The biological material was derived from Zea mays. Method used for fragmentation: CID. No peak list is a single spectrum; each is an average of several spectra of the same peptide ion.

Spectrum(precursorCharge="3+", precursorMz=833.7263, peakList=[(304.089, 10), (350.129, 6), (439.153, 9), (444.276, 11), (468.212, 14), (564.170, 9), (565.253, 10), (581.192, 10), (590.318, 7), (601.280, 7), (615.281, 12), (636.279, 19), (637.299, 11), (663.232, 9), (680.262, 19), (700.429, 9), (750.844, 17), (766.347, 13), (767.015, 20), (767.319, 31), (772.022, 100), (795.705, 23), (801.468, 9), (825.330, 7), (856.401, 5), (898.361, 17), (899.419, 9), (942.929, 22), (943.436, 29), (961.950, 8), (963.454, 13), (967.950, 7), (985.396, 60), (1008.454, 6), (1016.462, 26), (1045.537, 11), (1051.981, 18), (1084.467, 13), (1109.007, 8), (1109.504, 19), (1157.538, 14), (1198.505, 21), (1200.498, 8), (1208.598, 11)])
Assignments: 444.276 [y4]; 700.429 [y6]; 801.468 [y7]; 1045.537 [y9]; 1208.598 [y10]; 899.419 [y15^2]; 942.929 [y16^2]; 1016.462 [y17^2]; 1051.981 [y18^2]; 1109.007 [y19^2]; 1157.538 [y20^2]; 772.022 [y20^3]; 795.705 [y21^3]; 468.212 [b6]; 615.281 [b7]; 350.129 [int AYD]; 943.436 [y16^2 iso1]; 1109.504 [y19^2 iso1]
Candidate: GGAPNAFSQC(cam)MVAYDETQKPSLK (confidence 0.99)
Modified residues: carbamidomethylation on C10; Formula: C107H167N29O36S2; Calculated mass: 2498.1570 Da; Intensity explained: 49%; Bonds covered: 12 of 22; Protein match: DNA (cytosine-5)-methyltransferase 1 (MET2A, Q9AXT8); Position in protein: 631-653; Order not fixed by the main ion series: Q9-A13, D15-E16, Q18-K19, P20-K23